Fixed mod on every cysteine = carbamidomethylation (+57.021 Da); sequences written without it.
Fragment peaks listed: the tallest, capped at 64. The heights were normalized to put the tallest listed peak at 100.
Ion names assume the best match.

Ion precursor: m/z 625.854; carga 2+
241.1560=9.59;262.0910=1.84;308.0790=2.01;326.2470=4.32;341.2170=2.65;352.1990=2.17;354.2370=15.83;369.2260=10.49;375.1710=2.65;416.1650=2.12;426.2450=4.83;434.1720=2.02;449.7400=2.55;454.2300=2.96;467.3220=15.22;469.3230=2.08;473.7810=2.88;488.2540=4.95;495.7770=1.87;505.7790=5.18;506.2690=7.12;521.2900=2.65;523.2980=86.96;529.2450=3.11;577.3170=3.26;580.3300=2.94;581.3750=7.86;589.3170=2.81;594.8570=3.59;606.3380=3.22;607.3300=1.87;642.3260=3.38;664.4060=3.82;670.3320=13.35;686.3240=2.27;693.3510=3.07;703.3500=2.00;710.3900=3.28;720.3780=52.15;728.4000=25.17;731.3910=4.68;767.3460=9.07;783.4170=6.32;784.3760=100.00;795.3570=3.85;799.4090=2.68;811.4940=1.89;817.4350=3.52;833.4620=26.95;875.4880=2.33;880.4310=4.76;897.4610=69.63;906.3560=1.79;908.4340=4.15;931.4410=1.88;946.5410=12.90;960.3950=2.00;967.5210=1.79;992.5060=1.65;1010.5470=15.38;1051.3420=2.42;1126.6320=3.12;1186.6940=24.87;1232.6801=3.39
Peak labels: y_3+ +PPR = 369.2260 | y_4+ +G = 426.2450 | y_5+ +P = 523.2980 | y_6+ +M(ox) = 670.3320 | y_7+ +N = 784.3760 | y_8+ +L = 897.4610 | y_9+ +L = 1010.5470 | y_9++ = 505.7790 | b_2+ +(fo)-LV = 241.1560 | b_3+ +L = 354.2370 | b_4+ +L = 467.3220 | b_6+ +NM(ox) = 728.4000 | y_3-NH3+ = 352.1990 | y_5-NH3+ = 506.2690 | y_6-CH4SO+ = 606.3380 | y_7-CH4SO+ = 720.3780 | y_7-NH3+ = 767.3460 | y_8-CH4SO+ = 833.4620 | y_8-NH3+ = 880.4310 | y_9-CH4SO+ = 946.5410 | b_6-CH4SO+ = 664.4060 | b_6-H2O+ = 710.3900 | a_3+ = 326.2470 | internal LLN = 341.2170 | internal LNM(ox) = 375.1710 | internal LLNM(ox) = 488.2540
Best candidate: (fo)-LVLLNM(ox)PGPPR
How sure: probable, 90%
Modifications: formylation on the N-terminus and oxidation on M6 | Formula: C56H95N15O15S | Calculated monoisotopic mass: 1249.6853 Da | Bond coverage: 7 of 10 | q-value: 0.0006 | Stretches of unproven order: L1-V2, P9-R11

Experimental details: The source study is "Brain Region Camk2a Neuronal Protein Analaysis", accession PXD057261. The sample was sourced from Mus musculus. Digestion enzyme: trypsin. Acquisition instrument: timsTOF Pro.